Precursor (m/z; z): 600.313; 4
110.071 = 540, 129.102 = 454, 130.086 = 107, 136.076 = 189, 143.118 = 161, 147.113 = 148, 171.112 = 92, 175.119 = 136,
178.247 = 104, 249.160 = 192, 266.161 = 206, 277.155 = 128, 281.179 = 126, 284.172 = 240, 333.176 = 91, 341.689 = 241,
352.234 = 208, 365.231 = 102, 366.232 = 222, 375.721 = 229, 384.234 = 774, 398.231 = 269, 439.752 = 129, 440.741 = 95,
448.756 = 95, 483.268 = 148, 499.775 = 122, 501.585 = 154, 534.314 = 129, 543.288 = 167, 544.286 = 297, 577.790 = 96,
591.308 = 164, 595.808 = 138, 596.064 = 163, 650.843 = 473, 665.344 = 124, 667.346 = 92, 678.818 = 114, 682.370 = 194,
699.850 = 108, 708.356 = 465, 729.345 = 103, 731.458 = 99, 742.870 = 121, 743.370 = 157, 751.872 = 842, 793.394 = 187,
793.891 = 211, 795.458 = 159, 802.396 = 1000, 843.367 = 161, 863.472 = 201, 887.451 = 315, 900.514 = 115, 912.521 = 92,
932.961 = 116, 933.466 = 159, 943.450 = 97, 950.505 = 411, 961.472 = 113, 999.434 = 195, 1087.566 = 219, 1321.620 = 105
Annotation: 147.113 (y1 +K), 284.172 (y2 +H), 534.314 (y4 +HL), 863.472 (y7 +SLE), 950.505 (y8 +S), 1087.566 (y9 +H), 544.286 (y9²⁺), 650.843 (y12²⁺ +GGV), 708.356 (y13²⁺ +N[Deamidated]), 751.872 (y14²⁺ +S), 501.585 (y14³⁺), 802.396 (y15²⁺ +T), 887.451 (y17²⁺ +GL), 365.231 (b3 +KVH), 682.370 (b6 +LM[Oxidation]G), 341.689 (b6²⁺), 795.458 (b7 +L), 398.231 (b7²⁺), 448.756 (b8²⁺ +T), 932.961 (b18²⁺), 129.102 (y1-H2O), 130.086 (y1-NH3), 266.161 (y2-H2O), 699.850 (y13-NH3²⁺), 742.870 (y14-H2O²⁺), 793.394 (y15-H2O²⁺), 793.891 (y15-NH3²⁺), 665.344 (b6-NH3), 333.176 (b6-NH3²⁺), 731.458 (b7-CH4SO), 439.752 (b8-H2O²⁺), 483.268 (b9-H2O²⁺), 595.808 (parent-H2O⁴⁺), 596.064 (parent-NH3⁴⁺), 143.118 (int(GL-CO)), 171.112 (int(GL)), 110.071 (immonium H), 743.370 (y14-H2O²⁺ 13C), 933.466 (b18²⁺ 13C)
Likeliest peptide: KVHLM[Oxidation]GLTSN[Deamidated]GGVHSSLEHLHK
Probability: 98%
Modifications: oxidation on M5 and deamidation on N10
Chemical formula: C103H168N32O32S
Share of listed intensity explained: 70%
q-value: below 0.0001
Organism: Prevotella intermedia
Neutral mass: 2397.223 Da
Order taken from the database: K1-H3, L4-M5, G11-V13, S16-E18, H19-L20

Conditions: Sample species: Prevotella intermedia ATCC 25611 = DSM 20706. Experimental condition: strain: ATCC 25611. Peptides were generated by digestion with trypsin. Instrument for these spectra: Orbitrap Fusion Lumos.